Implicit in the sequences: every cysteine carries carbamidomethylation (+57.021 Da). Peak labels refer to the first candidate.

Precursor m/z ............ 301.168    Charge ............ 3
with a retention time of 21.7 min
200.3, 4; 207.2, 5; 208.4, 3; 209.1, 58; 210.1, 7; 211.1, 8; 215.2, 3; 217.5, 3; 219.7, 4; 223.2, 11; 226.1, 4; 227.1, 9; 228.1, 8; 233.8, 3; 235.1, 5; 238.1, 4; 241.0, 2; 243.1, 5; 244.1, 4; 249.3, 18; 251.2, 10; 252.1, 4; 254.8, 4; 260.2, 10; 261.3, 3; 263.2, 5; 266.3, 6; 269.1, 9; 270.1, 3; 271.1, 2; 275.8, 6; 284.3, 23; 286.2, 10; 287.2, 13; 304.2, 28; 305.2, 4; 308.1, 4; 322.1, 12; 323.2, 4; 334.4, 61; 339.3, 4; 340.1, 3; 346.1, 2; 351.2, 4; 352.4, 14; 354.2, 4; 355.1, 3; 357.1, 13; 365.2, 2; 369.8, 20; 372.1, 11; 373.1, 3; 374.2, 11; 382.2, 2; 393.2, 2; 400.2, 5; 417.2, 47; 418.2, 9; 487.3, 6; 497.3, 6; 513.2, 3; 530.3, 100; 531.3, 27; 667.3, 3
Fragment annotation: y3(2+) at 209.1, b2 at 235.1, y2-H2O at 286.2, y2-NH3 at 287.2, y2 at 304.2, y5(2+) at 334.4, y6(2+) at 369.8, b3 at 372.1, b3 isotope at 373.1, y3 at 417.2, y3 isotope at 418.2, y4 at 530.3, y4 isotope at 531.3, y5 at 667.3
Best match: YAHLIER (very strong)
Mods: none | Formula: C41H64N12O11 | Explained intensity: 57% | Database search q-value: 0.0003 | Source protein: Arginase (rocF, P39138) | Position in protein: 30-36

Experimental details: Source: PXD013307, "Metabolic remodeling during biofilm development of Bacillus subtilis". The specimen is from Bacillus subtilis subsp. subtilis NCIB 3610 = ATCC 6051 = DSM 10. Digest: trypsin. Tandem mass spectra were obtained by HCD. The fragment scans are low resolution (about ±0.5 m/z).